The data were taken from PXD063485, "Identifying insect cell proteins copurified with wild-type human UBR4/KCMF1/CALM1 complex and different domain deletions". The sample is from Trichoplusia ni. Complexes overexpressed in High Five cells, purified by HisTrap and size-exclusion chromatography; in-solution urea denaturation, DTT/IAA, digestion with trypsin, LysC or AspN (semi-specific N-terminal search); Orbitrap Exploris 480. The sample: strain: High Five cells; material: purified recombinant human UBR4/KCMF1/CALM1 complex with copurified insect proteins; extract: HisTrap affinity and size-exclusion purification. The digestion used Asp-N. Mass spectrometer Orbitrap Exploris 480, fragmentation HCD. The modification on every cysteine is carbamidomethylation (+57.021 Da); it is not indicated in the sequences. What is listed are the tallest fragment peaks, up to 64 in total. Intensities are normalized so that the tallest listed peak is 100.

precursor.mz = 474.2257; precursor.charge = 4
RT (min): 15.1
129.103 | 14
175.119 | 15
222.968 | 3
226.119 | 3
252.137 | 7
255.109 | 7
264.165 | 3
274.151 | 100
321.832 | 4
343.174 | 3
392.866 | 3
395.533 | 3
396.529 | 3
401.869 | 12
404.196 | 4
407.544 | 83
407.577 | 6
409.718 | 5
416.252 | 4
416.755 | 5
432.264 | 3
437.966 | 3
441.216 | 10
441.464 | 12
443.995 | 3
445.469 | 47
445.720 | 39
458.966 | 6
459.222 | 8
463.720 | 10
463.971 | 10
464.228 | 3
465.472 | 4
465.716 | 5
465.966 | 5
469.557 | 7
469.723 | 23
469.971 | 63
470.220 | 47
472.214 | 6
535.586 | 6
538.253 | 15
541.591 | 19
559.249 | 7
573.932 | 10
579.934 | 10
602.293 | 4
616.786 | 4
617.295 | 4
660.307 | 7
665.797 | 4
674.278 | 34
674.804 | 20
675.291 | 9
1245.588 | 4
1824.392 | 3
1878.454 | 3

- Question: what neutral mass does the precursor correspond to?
  A neutral mass of 1892.874 Da follows from (m/z − 1.00728) × 4.

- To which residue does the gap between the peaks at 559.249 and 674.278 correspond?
  A gap of 115.029 fits aspartate (D), residue mass 115.027.

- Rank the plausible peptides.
  1. DRAESDKERMETRDR - very strong

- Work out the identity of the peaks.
  175.12 -> y1+, 274.15 -> y4++, 226.12 -> y5+++, 404.20 -> y6++, 321.83 -> y7+++, 407.54 -> y9+++, 541.59 -> y13+++, 445.47 -> y14++++, 343.17 -> b3+, 472.21 -> b4+, 559.25 -> b5+, 674.28 -> b6+, 535.59 -> b13+++, 573.93 -> b14+++, 538.25 -> y8-NH3++, 602.29 -> y9-NH3++, 255.11 -> b2-NH3+, 665.80 -> b11-NH3++, 469.72 -> precursor-H2O++++, 469.97 -> precursor-NH3++++, 445.72 -> y14++++ isotope, 470.22 -> precursor-NH3++++ isotope